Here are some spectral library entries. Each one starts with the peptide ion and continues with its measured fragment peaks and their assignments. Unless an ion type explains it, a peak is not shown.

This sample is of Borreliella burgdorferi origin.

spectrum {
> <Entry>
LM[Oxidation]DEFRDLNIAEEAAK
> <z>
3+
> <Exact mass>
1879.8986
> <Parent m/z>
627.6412
Mass  RA  ion
120.0810  0.12  F immonium
129.1025  0.42  y1-H2O
130.0865  0.22  y1-NH3
147.1131  0.40  y1
197.1289  0.20  b2-CH4SO
200.1398  0.13  y2-H2O
201.0874  0.13  internal AE
218.1503  0.33  y2
261.1273  0.17  b2
289.1878  0.26  y3
330.1305  0.15  internal AEE
418.2307  0.20  y4
547.2737  0.23  y5
575.7651  0.16  b9^2
606.3091  0.21  parent-CH4SO^3
618.3106  0.63  y6
688.8638  0.24  y12^2
731.3958  0.17  y7
753.3855  0.24  y13^2
810.8987  1.00  y14^2
845.4365  0.14  y8
852.4173  0.39  y15-CH4SO^2
884.4164  0.46  y15^2
923.3948  0.12  b7
1086.5229  0.18  b9-CH4SO
1150.5215  0.33  b9
}
How sure: 99%

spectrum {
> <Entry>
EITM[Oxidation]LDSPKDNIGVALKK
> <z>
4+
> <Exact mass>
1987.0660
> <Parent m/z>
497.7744
Mass  RA  ion
129.1025  1.00  y1-H2O
130.0865  0.12  y1-NH3
147.1131  0.22  y1
157.0976  0.14  internal GV
185.0924  0.11  internal SP
215.1394  0.88  a2
225.1240  0.11  b2-H2O
228.1346  0.21  internal NI
230.1685  0.14  y4^2
242.1868  0.20  internal LK
249.0909  0.37  internal TM[Oxidation]
275.2082  0.34  y2
308.2140  0.13  y6^2
326.1719  0.23  b3-H2O
388.2928  0.20  y3
459.3299  0.89  y4
473.2071  0.19  b4-H2O
558.3984  0.32  y5
582.6555  0.12  y16^3
591.8647  0.36  y11^2
615.4198  0.96  y6
635.3810  0.48  y12^2
692.8945  0.51  y13^2
749.4359  0.67  y14^2
1242.5614  0.10  b11-H2O
}
How sure: 99%